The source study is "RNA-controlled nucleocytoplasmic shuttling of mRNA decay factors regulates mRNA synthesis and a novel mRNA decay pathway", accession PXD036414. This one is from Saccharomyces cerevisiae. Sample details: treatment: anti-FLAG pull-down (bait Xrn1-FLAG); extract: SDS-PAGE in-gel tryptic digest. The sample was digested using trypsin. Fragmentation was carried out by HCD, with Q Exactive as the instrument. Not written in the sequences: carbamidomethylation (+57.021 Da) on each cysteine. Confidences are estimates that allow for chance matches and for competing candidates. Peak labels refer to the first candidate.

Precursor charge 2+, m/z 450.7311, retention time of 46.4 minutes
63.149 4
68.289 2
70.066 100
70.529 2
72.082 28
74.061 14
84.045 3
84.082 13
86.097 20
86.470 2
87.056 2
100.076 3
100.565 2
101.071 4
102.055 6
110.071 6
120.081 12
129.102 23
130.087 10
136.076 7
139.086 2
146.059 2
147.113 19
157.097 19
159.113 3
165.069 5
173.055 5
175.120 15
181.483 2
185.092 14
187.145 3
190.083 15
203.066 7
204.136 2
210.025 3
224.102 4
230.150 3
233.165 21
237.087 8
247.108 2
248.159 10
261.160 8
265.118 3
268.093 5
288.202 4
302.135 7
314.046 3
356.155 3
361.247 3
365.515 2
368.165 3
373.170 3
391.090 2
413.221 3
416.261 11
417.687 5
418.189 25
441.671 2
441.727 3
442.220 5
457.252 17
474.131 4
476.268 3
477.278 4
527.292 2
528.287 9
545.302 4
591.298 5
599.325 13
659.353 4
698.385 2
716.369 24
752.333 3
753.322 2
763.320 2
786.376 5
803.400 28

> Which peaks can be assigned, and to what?
y1 +R	175.12
y2 +I	288.20
y4 +GA	416.26
y5 +E	545.30
y6 +N	659.35
y7 +G	716.37
y8 +S	803.40
b2 +PS	185.09
b4 +GN	356.16
y5-18	527.29
y5-17	528.29
y8-17	786.38
b3-18	224.10
a2	157.10
p-18^2+	441.73
p-17^2+	442.22
imm. P	70.07
imm. E-18	84.05
imm. L/I	86.10
imm. N	87.06
imm. E	102.06

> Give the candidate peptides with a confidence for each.
#1 PSGNEGAIR (high, 90%)
Probably mixed in: SDVAAPQGR/2 at m/z 450.73, with b2 203.07, b3 302.14, b4 373.17, y4 457.25, y6 599.33